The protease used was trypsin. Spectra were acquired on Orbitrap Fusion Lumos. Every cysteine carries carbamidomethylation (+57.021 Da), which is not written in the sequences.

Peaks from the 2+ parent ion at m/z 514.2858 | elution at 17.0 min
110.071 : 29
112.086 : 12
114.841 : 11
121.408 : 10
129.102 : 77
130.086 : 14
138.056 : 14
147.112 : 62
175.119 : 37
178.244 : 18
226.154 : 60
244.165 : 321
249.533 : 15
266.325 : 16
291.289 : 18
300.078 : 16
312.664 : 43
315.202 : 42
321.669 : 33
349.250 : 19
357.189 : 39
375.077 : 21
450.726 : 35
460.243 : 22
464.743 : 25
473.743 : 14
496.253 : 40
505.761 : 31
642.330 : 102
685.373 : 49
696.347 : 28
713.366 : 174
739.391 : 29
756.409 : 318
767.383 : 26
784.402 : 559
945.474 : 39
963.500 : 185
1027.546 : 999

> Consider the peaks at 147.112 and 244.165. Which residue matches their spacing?
The gap equals 97.053 and corresponds to proline (P), which has a residue mass of 97.053.

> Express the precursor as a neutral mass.
1026.557 Da, from (m/z − 1.00728) × 2.

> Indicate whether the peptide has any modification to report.
Negative.

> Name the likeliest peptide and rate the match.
{"RQQTQAAPK": "95%"}

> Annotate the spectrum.
147.11 y1 +K
244.17 y2 +P
315.20 y3 +A
642.33 b5
321.67 b5(2+)
713.37 b6 +A
357.19 b6(2+)
784.40 b7 +A
129.10 y1-H2O
130.09 y1-NH3
226.15 y2-H2O
312.66 b5-H2O(2+)
696.35 b6-NH3
767.38 b7-NH3
685.37 a6
756.41 a7
112.09 imm R-NH3

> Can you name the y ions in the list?
y1, y2 and y3.

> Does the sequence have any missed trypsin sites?
The count is 1, after R1.